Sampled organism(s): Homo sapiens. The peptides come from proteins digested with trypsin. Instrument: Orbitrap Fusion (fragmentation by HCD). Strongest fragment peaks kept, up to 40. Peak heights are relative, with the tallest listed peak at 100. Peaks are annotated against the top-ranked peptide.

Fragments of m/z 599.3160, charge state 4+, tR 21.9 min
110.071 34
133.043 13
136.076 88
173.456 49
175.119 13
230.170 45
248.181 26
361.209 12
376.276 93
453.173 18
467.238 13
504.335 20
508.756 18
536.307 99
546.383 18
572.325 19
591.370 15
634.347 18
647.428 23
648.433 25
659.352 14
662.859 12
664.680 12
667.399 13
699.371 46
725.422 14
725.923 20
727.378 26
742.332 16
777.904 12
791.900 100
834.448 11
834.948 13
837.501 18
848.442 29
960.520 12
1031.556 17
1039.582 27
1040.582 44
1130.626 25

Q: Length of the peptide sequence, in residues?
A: The peptide is 17 residues long.

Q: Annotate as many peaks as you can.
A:
* 376.28 = y1 +K(+229.16)
* 536.31 = y2 +C(+57.02)
* 699.37 = y3 +Y
* 572.33 = b3 +(+229.16)-NLD
* 659.35 = b4 +S
* 960.52 = b7 +TTV
* 1031.56 = b8 +A
* 1130.63 = b9 +V
* 634.35 = b10++ +H
* 662.86 = b11++ +G
* 727.38 = b12++ +E
* 791.90 = b13++ +E
* 848.44 = b14++ +I
* 453.17 = internal-HGEE
* 110.07 = imm(H)
* 133.04 = imm(C(cam))
* 136.08 = imm(Y)
* 230.17 = whole tag

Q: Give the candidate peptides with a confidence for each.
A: (+229.16)-NLDSTTVAVHGEEIYC(+57.02)K(+229.16), 99%

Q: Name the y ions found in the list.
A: y1, y2 and y3.

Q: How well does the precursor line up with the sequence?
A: Error in ppm: +1.9 (calculated m/z 599.3148).

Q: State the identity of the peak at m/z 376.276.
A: Ion y1 is the peak at m/z 376.276: the last residue (K), charge 1+.